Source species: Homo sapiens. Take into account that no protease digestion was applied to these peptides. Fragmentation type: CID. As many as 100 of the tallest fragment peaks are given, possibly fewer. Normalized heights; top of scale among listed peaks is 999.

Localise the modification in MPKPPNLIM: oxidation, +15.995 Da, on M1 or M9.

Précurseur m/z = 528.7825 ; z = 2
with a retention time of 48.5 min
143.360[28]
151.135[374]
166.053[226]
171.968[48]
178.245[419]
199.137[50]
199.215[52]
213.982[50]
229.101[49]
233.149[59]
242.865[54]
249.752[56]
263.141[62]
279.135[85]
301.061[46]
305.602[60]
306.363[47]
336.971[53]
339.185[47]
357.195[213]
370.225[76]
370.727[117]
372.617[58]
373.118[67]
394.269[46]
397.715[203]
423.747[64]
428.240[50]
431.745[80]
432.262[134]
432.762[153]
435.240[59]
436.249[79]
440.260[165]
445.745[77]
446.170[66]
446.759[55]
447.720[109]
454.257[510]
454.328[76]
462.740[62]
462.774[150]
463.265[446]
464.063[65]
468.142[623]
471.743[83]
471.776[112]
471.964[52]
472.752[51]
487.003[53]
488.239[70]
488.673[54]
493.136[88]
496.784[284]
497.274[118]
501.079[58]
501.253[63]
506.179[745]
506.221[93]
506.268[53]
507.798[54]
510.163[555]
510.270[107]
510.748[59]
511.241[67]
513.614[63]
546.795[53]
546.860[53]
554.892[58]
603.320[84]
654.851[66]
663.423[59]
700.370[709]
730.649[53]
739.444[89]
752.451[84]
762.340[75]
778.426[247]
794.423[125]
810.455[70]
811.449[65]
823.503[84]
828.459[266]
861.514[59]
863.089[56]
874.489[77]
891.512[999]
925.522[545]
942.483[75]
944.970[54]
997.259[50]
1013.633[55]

y6 at 700.370, b8 at 891.512 and y8 at 925.522 can be explained by M9 but not by M1. The site turns out to be M9: MPKPPNLIM[Oxidation].

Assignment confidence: 99%
Assignments:
166.053: y1
229.101: b2
279.135: y2
339.185: b3-H2O
357.195: b3
454.257: b4
463.265: y8++
496.784: prec-CH4SO++
506.268: y4
603.320: y5
700.370: y6
778.426: b7
811.449: y7-NH3
828.459: y7
861.514: y8-CH4SO
874.489: b8-NH3
891.512: b8
925.522: y8